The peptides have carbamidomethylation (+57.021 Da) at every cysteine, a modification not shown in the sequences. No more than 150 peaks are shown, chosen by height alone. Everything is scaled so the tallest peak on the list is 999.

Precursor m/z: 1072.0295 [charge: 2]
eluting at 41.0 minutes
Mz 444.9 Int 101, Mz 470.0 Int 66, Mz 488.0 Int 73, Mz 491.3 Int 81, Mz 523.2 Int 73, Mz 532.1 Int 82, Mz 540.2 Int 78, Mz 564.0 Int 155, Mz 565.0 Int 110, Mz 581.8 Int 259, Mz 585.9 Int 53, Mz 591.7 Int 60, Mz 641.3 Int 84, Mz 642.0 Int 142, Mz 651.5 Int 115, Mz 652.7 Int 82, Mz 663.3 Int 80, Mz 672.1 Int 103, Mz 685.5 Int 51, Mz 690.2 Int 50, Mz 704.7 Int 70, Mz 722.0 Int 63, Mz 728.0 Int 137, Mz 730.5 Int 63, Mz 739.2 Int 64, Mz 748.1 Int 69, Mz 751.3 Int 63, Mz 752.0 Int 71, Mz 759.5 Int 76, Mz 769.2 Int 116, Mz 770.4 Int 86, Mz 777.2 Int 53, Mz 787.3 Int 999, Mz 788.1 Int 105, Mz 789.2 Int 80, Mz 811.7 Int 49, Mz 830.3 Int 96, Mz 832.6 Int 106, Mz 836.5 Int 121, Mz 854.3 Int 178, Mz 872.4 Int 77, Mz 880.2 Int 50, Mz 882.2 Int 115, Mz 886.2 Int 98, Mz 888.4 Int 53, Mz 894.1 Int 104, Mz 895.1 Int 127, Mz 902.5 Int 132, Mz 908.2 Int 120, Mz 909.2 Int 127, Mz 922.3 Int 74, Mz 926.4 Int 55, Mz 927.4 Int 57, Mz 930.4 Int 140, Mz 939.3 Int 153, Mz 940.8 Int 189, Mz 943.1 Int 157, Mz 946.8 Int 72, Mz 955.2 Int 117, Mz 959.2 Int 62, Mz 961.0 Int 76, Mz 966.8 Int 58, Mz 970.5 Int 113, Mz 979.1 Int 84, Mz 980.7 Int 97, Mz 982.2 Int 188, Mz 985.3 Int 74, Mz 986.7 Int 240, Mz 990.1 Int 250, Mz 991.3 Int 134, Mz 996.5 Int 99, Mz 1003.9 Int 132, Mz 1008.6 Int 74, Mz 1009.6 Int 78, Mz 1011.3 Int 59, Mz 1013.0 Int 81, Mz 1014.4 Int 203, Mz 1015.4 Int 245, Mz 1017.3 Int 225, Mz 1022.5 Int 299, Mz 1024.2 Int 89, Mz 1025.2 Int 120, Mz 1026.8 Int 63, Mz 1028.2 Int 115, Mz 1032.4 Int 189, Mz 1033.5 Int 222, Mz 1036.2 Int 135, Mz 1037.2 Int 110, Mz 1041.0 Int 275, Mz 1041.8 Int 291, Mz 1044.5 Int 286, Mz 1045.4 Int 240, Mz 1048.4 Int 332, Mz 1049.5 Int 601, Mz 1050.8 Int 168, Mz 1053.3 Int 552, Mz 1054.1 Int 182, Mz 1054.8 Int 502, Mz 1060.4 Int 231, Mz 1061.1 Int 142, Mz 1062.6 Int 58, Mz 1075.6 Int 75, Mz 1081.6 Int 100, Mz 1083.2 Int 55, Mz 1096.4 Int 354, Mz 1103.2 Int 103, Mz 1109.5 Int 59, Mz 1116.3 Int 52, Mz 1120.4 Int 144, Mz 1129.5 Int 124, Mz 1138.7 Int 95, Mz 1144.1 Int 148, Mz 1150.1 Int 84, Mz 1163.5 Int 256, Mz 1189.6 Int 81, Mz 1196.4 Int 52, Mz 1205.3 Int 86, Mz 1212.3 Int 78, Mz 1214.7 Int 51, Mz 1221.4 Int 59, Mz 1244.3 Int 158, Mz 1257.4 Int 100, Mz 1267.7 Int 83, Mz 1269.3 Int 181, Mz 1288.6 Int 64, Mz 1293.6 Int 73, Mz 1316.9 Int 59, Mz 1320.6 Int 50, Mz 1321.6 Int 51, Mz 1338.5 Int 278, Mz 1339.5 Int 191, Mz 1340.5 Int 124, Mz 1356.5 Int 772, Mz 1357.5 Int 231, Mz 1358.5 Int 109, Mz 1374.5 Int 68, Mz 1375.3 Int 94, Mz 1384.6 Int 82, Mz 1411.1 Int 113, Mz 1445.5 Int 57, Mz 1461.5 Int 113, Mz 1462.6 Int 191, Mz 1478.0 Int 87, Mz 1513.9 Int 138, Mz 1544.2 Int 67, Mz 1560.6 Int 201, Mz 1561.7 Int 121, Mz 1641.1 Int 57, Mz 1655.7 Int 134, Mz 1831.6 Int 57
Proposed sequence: AASAGPQVSCVQTVPSDGQGVK [probable]
Elemental formula: C88H147N27O33S | Bond coverage: 8 of 21 | Order taken from the database: A1-Q7, V11-T13, S16-D17, G18-K22
Matched peaks: 488.0 y5, 690.2 y7, 751.3 b9-18, 769.2 b9, 787.3 y8, 788.1 y8 iso1, 886.2 y9, 1011.3 b11-17, 1196.4 y12-18, 1214.7 y12, 1257.4 b13, 1338.5 b14-18, 1356.5 b14, 1357.5 b14 iso1, 1374.5 y13, 1461.5 y14, 1560.6 y15, 1561.7 y15 iso1, 1655.7 b17

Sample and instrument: Protein digestion was performed with trypsin. Precursor fragmentation: CID. Expect fragment mass errors of up to 0.5 m/z.